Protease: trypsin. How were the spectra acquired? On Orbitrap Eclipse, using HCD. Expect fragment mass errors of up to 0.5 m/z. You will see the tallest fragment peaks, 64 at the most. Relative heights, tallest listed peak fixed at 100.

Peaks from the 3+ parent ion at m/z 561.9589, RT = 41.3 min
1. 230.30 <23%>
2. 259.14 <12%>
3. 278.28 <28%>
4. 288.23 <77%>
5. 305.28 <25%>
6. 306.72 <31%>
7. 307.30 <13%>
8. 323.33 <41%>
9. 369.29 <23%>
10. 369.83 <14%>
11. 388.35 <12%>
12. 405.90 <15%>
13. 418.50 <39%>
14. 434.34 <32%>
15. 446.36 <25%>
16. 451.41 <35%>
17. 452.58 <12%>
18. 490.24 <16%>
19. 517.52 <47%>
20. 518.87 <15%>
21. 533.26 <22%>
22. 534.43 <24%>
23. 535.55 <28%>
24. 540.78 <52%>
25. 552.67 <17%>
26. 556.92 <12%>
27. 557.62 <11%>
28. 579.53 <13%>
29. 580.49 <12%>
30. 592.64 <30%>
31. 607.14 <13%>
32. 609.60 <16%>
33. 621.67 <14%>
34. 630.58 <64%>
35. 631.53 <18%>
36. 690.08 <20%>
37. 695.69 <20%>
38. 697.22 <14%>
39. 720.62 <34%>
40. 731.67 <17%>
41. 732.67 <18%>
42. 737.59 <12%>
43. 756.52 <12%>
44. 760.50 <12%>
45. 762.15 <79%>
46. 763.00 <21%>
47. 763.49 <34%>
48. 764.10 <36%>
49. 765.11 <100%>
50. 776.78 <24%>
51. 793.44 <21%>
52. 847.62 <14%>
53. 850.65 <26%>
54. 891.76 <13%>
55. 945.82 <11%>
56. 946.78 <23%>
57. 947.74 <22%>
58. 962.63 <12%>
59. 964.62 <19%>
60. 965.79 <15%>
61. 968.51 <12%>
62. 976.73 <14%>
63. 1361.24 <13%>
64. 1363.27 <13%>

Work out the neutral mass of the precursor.
Using (m/z − 1.00728) × 3, the mass is 1682.855 Da.

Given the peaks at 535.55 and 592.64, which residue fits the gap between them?
Gap 57.09: glycine (G), residue mass 57.02.

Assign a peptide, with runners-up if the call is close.
[+304.2071]-ETGQNGYLNDIR
Posterior probability: 0.99
Other contenders: n/a

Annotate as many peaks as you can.
288.23 = y2; 630.58 = y5; 517.52 = y4; 720.62 = b4; 434.34 = b1; 592.64 = b3; 535.55 = b2; 850.65 = y7; 446.36 = b6++; 690.08 = b10-H2O++; 964.62 = y8; 631.53 = y5 isotope; 891.76 = b6

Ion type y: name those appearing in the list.
y2, y4, y5, y7 and y8.

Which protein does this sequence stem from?
R3H domain-containing protein 2 (R3hdm2, Q80TM6), residues 302 to 313.

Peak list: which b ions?
b1, b2, b3, b4 and b6.

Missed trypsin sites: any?
No, none.